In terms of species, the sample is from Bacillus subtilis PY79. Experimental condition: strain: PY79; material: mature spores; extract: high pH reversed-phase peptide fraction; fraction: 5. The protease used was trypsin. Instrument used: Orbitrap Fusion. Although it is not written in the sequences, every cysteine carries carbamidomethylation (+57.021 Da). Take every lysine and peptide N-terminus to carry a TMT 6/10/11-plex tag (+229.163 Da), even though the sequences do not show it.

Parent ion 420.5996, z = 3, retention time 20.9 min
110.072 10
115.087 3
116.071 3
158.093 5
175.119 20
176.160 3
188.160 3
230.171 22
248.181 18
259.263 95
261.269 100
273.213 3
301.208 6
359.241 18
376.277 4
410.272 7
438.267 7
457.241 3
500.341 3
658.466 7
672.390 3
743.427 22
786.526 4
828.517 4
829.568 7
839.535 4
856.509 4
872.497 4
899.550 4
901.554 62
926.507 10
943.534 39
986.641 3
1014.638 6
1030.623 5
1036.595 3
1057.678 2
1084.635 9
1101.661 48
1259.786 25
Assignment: AKQDLAR [very strong]
Modified residues: only the fixed ones
Calculated monoisotopic mass: 1258.7763 Da
Mass error: +0.5 ppm
Intensity explained: 30%
Cleavages seen: 6 of 6
Neutral mass: 1258.777 Da
Order not shown by the fragments: none
Matched peaks: 175.119 [y1], 359.241 [y3], 301.208 [b1], 658.466 [b2], 786.526 [b3], 901.554 [b4], 1014.638 [b5], 158.093 [y1-17], 457.241 [y4-17], 273.213 [a1], 986.641 [a5], 1259.786 [prec], 230.171 [cleaved tag]